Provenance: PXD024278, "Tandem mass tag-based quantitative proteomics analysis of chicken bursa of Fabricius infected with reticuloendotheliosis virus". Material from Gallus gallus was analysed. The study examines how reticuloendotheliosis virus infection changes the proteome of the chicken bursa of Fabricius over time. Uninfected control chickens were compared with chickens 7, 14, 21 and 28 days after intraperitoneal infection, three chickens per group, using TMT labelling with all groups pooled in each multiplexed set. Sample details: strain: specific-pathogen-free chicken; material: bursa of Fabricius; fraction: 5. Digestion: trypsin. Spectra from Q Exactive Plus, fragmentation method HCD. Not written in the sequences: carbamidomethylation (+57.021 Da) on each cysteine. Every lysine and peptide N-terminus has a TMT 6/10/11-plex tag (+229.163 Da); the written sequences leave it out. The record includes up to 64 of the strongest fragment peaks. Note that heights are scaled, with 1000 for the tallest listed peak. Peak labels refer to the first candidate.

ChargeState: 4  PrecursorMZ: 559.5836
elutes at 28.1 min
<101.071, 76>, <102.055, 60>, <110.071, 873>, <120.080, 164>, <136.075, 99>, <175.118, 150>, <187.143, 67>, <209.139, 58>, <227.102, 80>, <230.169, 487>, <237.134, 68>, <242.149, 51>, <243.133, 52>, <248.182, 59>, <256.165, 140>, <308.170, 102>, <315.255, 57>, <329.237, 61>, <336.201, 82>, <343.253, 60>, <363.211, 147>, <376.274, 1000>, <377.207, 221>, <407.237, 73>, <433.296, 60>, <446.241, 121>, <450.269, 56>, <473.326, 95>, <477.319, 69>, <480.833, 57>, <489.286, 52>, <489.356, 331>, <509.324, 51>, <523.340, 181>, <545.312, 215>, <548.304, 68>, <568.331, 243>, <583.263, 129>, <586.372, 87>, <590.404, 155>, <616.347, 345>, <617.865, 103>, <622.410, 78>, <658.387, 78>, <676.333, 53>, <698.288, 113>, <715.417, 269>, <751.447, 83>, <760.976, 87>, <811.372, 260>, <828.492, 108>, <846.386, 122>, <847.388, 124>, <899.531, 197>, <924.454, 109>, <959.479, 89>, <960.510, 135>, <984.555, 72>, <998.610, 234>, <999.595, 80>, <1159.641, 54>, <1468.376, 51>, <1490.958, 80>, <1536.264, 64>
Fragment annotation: 376.27 is y1 +K | 489.36 is y2 +I | 590.40 is y3 +T | 343.25 is b1 +I | 545.31 is b3 +SD | 658.39 is b4 +L | 715.42 is b5 +G | 828.49 is b6 +L | 899.53 is b7 +A | 998.61 is b8 +V | 568.33 is b9^2+ +H | 617.87 is b10^2+ +V | 984.56 is y7-NH3 | 315.26 is a1 | 209.14 is int(VH-CO) | 227.10 is int(PE) | 237.13 is int(VH) | 242.15 is int(GLA) | 308.17 is int(AVH) | 336.20 is int(VHV) | 407.24 is int(AVHV) | 101.07 is immonium Q | 102.06 is immonium E | 110.07 is immonium H | 230.17 is tag ion
Proposed sequence: ISDLGLAVHVPEGQTIK
Probability correct: 0.99
Other possibilities: none
Molecular formula: C95[13C]8H173N23[15N]2O29; Monoisotopic mass: 2234.3040 Da; Error: +0.6 ppm; Share of listed intensity explained: 56%; Bond coverage: 12 of 16; Neutral mass: 2234.305 Da; Order not fixed by the main ion series: S2-D3, P11-Q14
Apparently also in the isolation window: TDLGHILDFTCR/3 at m/z 559.63, with 175.12 is y1 | 446.24 is b2 | 583.26 is y4 | 616.35 is b4 | 698.29 is y5 | 811.37 is y6 | 924.45 is y7